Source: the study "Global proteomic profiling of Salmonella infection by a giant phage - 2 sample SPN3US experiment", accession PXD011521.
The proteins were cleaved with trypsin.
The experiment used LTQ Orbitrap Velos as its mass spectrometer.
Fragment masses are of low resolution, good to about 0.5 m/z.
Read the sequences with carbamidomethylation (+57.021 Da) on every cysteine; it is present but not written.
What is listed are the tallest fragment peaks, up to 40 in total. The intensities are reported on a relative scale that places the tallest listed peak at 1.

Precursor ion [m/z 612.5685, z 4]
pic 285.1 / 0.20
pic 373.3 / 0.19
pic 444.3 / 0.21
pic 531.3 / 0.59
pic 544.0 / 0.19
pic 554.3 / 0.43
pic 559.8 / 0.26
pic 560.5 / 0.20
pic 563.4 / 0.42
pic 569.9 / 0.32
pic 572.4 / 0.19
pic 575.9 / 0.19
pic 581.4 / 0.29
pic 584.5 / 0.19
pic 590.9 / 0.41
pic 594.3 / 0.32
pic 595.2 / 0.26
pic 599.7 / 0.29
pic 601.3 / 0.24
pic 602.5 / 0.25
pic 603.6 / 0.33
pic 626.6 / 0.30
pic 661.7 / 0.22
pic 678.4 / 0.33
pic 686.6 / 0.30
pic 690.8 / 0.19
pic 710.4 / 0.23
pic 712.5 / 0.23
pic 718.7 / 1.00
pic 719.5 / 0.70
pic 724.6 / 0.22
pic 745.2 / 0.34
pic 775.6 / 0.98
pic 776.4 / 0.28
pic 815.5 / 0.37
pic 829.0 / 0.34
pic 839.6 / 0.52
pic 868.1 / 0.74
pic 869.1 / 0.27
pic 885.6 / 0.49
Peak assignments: {"y5": 531.3, "b15++": 885.6, "y14++": 815.5, "b14++": 829.0, "y6": 678.4, "y19+++": 724.6, "y4": 444.3, "y10++": 572.4, "y3": 373.3}
Rank 1: LYQAQTLTQQESHQLFSAVVR (90%)
Modifications: none; Share of listed intensity explained: 21%; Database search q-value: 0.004